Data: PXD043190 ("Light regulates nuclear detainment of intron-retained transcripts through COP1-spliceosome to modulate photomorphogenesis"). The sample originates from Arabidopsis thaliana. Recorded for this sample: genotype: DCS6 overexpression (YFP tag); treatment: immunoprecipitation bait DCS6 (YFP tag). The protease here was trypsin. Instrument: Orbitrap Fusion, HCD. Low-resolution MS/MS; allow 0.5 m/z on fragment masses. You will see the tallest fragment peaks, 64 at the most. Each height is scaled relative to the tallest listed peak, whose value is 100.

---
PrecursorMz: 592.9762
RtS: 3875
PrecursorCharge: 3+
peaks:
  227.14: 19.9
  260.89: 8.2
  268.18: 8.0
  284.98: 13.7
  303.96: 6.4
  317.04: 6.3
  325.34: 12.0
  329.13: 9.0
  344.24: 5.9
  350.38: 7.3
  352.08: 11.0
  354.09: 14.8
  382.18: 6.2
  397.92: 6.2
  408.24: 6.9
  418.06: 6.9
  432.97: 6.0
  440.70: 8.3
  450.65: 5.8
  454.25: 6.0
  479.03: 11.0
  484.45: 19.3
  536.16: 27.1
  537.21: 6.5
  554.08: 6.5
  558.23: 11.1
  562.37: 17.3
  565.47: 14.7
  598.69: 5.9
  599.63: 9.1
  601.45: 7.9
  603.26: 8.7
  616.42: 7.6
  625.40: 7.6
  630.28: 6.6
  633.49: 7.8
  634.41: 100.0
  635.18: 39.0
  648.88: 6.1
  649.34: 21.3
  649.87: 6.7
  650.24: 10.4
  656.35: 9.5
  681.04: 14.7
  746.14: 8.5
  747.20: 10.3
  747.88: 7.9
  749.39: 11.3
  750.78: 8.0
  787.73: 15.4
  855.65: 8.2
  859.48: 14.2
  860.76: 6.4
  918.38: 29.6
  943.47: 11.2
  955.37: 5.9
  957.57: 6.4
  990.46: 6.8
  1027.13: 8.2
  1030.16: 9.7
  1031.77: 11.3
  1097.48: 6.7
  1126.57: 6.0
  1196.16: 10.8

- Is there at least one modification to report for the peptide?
  No.

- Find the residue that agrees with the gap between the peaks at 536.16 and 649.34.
  Gap 113.18: leucine or isoleucine (L/I), residue mass 113.08.

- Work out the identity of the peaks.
  227.14 (b2-17), 260.89 (y2), 325.34 (b5^2), 408.24 (y3), 536.16 (b4), 616.42 (y5-18), 634.41 (y5), 649.34 (b5), 747.20 (y6), 859.48 (b7), 918.38 (y8), 955.37 (b8-18), 1031.77 (y9), 1126.57 (b10-17)

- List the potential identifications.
  1. DKEYLPLNGLPEFNK	99%